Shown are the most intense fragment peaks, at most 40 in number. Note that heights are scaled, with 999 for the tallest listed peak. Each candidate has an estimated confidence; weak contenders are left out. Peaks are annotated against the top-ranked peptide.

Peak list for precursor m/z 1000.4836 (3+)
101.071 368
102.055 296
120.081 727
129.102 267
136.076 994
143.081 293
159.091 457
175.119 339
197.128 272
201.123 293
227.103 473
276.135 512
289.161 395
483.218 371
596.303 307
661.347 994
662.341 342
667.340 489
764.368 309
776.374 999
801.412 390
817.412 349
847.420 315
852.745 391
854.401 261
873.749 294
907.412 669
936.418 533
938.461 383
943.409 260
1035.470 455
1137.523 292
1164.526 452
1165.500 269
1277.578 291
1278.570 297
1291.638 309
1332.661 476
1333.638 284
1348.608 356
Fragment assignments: y1+ = 175.119 | y3+ = 289.161 | y7+ = 661.347 | y8+ = 776.374 | y9+ = 907.412 | y10+ = 1035.470 | y11+ = 1164.526 | y12+ = 1277.578 | y13+ = 1348.608 | b3+ = 276.135 | b8+ = 943.409 | int(PE) = 227.103 | int(PEGAQ) = 483.218 | int(PEGAQL) = 596.303 | imm. Q = 101.071 | imm. E = 102.055 | imm. F = 120.081 | imm. Y = 136.076 | y12+ iso1 = 1278.570
Ranked matches:
* GFAFVEYEIPEGAQLALEQMN(deam)GALMGGR (prob. 90%)
Formula: C133H203N33O42S2; Precursor mass error: +2.8 ppm; Share of listed intensity explained: 57%; Backbone bonds with an ion: 11 of 27; Source protein: Poly(U)-binding-splicing factor hfp (hfp, Q8T6B9); Residues: 172-199

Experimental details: Source organism: Drosophila melanogaster. The peptides come from proteins digested with trypsin. These are HCD spectra acquired on Q Exactive.